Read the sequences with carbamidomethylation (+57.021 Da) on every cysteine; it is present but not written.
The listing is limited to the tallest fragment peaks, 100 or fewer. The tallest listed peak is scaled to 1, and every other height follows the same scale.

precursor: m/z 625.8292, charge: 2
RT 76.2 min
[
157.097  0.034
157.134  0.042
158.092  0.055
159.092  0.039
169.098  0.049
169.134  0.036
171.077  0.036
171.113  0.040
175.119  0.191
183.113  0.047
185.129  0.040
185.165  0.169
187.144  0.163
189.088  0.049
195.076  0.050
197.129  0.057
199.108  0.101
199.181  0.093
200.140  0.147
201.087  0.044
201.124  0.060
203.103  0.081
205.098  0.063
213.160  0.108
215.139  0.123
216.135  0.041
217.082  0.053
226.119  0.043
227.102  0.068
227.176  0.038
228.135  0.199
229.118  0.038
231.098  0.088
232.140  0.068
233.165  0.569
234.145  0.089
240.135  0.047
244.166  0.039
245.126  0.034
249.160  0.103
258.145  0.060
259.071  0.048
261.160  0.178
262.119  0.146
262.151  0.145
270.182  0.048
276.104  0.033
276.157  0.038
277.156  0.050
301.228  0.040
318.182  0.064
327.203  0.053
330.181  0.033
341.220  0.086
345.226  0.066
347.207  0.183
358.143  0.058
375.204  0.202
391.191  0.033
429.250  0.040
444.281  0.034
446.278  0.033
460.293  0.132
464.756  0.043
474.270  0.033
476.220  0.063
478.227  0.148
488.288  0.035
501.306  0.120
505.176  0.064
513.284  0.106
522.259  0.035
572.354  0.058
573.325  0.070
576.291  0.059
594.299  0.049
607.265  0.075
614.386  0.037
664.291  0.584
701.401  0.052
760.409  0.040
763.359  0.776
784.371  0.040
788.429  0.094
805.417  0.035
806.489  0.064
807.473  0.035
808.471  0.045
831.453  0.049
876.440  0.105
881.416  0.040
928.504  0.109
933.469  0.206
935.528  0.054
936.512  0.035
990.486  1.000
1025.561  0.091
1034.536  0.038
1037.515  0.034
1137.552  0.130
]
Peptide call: LFGGIVGESESR [almost certain]
Formula: C54H87N15O19
Backbone bonds with an ion: 11 of 11
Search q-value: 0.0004
Measured neutral mass: 1249.644 Da
Peak annotations:
157.097,VG internal
158.092,y(1)-NH3
171.113,GI internal
175.119,y(1)
185.165,IV-CO internal
189.088,ES-CO internal
205.098,FG internal
213.160,IV internal
217.082,ES internal
228.135,GGI internal
233.165,a(2)
245.126,y(2)-NH3
261.160,b(2)
262.119,FGG internal
262.151,y(2)
270.182,GIV internal
318.182,b(3)
327.203,GGIV internal
347.207,a(4)
375.204,b(4)
391.191,y(3)
460.293,a(5)
478.227,y(4)
488.288,b(5)
607.265,y(5)
664.291,y(6)
763.359,y(7)
876.440,y(8)
933.469,y(9)
990.486,y(10)
1137.552,y(11)

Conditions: The protease here was trypsin. Recorded on Q Exactive.